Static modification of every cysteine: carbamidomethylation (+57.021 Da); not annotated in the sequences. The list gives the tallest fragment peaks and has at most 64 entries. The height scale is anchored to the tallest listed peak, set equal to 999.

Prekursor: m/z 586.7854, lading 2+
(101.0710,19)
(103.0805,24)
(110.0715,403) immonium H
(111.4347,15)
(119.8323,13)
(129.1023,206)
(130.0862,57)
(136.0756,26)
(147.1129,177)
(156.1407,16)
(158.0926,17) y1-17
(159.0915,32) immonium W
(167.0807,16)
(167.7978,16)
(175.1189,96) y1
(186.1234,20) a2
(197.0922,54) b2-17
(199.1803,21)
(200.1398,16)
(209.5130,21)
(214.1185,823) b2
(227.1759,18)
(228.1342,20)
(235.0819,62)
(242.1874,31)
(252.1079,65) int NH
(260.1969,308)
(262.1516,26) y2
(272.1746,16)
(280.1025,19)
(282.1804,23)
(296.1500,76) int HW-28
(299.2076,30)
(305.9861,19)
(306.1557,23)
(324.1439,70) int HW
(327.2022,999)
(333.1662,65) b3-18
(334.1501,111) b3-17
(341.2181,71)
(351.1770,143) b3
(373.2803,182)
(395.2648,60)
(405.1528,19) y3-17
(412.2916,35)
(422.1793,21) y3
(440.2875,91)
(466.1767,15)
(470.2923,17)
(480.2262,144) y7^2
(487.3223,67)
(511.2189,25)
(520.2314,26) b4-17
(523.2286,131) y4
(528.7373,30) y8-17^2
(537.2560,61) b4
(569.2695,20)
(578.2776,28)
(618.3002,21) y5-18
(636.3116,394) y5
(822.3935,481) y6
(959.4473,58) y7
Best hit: VNHWLTCSR, probability 0.99
Modifications: only the fixed ones
Elemental formula: C50H77N17O14S
Error: +0.5 ppm
Share of listed intensity explained: 55%
From protein: Unconventional myosin-VI (MYO6, Q9UM54)
Position in protein: 784-792
Order taken from the database: V1-N2

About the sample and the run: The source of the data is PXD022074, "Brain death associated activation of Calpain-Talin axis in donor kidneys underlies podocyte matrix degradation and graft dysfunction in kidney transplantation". The sample was obtained from Homo sapiens. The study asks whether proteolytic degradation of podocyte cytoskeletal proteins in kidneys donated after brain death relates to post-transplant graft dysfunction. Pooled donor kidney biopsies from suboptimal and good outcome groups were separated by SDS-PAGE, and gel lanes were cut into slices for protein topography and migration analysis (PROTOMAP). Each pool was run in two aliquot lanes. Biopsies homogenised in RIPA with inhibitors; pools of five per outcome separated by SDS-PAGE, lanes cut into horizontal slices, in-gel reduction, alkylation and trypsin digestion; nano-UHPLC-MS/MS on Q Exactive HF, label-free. Experimental condition: run type: fraction series; material: kidney cortex biopsy, pooled; fraction: gel slice 06. Proteins were digested with trypsin. Instrument | Q Exactive HF.